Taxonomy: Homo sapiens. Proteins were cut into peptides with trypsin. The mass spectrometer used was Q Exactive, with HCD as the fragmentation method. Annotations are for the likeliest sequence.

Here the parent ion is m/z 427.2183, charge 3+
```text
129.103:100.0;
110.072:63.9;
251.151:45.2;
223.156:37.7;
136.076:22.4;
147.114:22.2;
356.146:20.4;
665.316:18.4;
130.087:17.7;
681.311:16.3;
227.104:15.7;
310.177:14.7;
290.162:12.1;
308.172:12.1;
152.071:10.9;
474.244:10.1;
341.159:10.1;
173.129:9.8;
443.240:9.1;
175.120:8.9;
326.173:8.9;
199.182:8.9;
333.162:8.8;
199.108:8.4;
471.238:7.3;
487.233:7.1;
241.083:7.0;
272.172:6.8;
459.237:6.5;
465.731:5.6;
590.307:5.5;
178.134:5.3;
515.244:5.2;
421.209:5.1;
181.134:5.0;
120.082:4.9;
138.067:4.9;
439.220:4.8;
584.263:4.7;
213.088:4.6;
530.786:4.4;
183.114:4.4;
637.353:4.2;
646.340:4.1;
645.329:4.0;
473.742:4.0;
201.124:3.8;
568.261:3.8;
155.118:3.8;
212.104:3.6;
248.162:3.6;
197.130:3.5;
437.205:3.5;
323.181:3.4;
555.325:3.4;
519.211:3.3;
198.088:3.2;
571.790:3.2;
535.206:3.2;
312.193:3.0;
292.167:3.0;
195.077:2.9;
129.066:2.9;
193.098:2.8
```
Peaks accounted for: {"147.114": "y1 +K", "310.177": "y2 +Y", "439.220": "y3 +E", "568.261": "y4 +E", "681.311": "y5 +P[+15.9949]", "341.159": "y5^2", "515.244": "y8^2 +GYK", "571.790": "y9^2 +L", "251.151": "b2 +HL", "308.172": "b3 +G", "471.238": "b4 +Y", "129.103": "y1-18", "130.087": "y1-17", "292.167": "y2-18", "421.209": "y3-18", "290.162": "b3-18", "223.156": "a2", "443.240": "a4", "535.206": "int(P[+15.9949]EEY)", "110.072": "imm. H", "136.076": "imm. Y"}
Potential peptides:
1. HLGYKP[+15.9949]EEYK	moderate